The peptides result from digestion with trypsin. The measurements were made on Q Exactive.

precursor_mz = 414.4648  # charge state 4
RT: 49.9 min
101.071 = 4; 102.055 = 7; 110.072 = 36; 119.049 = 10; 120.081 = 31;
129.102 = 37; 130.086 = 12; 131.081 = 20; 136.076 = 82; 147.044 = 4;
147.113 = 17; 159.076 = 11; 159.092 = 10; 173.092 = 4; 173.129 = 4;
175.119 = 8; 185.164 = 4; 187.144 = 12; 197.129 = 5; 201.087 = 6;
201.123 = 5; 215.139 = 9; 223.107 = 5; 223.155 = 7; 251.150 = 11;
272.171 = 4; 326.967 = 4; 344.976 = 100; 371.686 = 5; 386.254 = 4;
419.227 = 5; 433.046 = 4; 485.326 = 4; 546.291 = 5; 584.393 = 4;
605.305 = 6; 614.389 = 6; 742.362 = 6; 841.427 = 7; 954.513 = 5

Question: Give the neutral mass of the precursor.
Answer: Using (m/z − 1.00728) × 4, the mass is 1653.830 Da.

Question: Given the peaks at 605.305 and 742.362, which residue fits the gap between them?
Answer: They sit 137.057 apart, and that matches histidine (H) (residue mass 137.059).

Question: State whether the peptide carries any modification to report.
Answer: No modifications to list.

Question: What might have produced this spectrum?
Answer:
- YSAELHIVHWNSAK [0.99]

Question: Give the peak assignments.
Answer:
* 136.076 = imm(Y)
* 129.102 = y1-H2O
* 110.072 = imm(H)
* 147.113 = y1
* 130.086 = y1-NH3
* 159.092 = imm(W)
* 841.427 = y7
* 102.055 = imm(E)
* 605.305 = y5
* 742.362 = y6
* 546.291 = y9(2+)
* 954.513 = y8
* 223.107 = a2
* 201.123 = y2-NH3
* 371.686 = y6(2+)
* 419.227 = y4

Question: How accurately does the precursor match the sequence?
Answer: theoretical_mz=414.4639; error=+2.3 ppm.